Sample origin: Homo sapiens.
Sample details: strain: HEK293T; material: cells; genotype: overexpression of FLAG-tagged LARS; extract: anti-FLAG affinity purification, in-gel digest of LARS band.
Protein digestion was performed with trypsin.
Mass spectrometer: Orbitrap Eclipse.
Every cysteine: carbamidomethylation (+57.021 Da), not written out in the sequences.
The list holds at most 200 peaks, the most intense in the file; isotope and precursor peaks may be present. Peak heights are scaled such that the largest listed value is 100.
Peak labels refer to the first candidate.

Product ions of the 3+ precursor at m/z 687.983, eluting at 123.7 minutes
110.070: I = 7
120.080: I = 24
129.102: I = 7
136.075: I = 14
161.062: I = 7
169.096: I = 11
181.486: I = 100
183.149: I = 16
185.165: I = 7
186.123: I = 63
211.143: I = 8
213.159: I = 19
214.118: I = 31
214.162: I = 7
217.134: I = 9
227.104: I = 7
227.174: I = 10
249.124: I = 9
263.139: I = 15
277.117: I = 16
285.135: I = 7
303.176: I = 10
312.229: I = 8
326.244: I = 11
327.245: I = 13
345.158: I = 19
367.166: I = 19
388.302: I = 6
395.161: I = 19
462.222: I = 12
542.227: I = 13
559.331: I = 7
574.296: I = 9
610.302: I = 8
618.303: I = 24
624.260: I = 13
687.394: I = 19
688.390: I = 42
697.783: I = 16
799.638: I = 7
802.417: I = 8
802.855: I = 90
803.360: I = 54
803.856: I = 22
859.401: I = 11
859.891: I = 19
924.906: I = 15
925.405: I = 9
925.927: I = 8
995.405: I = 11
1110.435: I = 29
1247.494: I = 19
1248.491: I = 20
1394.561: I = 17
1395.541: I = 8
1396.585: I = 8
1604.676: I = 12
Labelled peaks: 110.070 = H immonium, 120.080 = F immonium, 183.149 = int IP-CO, 186.123 = a2, 211.143 = int IP, 214.118 = b2, 285.135 = int FH, 303.176 = y2, 345.158 = b3, 367.166 = y5++, 610.302 = int PIFHD, 618.303 = y4, 697.783 = y10++, 802.855 = y12++, 803.360 = y12++ M+1, 803.856 = y12++ M+2, 859.401 = y13++, 924.906 = y14++, 925.405 = y14++ M+1, 995.405 = y7, 1110.435 = y8, 1247.494 = y9, 1248.491 = y9 M+1, 1394.561 = y10, 1604.676 = y12
First choice: NVMIPIFHDMMDWEQR (almost certain)
PTMs: none
Share of listed intensity explained: 55%
Backbone bonds with an ion: 10 of 15
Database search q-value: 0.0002
From protein: Dedicator of cytokinesis protein 4 (DOCK4, Q8N1I0)
Taxon: Homo sapiens
Measured neutral mass: 2060.927 Da
Order not fixed by the main ion series: N1-V2, P5-I6, W13-E14, Q15-R16